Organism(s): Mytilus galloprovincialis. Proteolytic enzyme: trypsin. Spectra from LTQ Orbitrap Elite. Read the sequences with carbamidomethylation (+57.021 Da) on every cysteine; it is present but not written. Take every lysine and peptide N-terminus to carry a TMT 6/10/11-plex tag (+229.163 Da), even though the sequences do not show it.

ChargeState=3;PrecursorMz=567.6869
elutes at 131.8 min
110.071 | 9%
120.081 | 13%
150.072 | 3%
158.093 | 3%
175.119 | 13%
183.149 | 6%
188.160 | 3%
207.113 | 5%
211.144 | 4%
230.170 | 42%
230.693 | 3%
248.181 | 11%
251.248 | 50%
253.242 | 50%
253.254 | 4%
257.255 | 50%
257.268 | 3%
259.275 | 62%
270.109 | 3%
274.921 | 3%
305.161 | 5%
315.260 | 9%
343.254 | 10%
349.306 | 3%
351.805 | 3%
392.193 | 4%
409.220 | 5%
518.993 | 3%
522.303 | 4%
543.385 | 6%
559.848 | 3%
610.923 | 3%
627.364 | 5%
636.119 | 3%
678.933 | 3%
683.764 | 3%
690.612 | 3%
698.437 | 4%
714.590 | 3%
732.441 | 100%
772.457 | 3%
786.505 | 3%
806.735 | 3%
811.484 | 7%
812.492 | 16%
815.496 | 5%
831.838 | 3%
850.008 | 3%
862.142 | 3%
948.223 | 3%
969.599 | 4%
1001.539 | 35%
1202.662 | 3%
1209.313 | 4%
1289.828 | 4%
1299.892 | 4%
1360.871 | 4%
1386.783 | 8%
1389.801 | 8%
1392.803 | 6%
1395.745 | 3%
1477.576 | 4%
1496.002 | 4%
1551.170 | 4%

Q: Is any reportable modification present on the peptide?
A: No, nothing to report.

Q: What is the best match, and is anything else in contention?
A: LKPGDPILSFR
Confidence: 0.99

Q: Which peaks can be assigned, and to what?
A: 732.441 y6, 230.170 whole tag, 1001.539 y9, 175.119 y1, 120.081 F immonium, 343.254 b1, 315.260 a1, 305.161 y2-NH3, 627.364 KPGD internal, 409.220 y3, 522.303 y4, 392.193 y3-NH3, 158.093 y1-NH3, 270.109 PGD internal

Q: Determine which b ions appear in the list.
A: b1.

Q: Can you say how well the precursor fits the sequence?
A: Calculated m/z 567.6870 implies an error of -0.1 ppm.

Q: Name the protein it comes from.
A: BTB/POZ domain-containing protein 16 (MGAL_10B092094, A0A8B6BHP5), residues 670 to 680; the same sequence is also encoded elsewhere (other genes: 1).

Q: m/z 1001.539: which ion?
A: Ion y9 is the peak at m/z 1001.539: the last 9 residues (PGDPILSFR), charge 1+.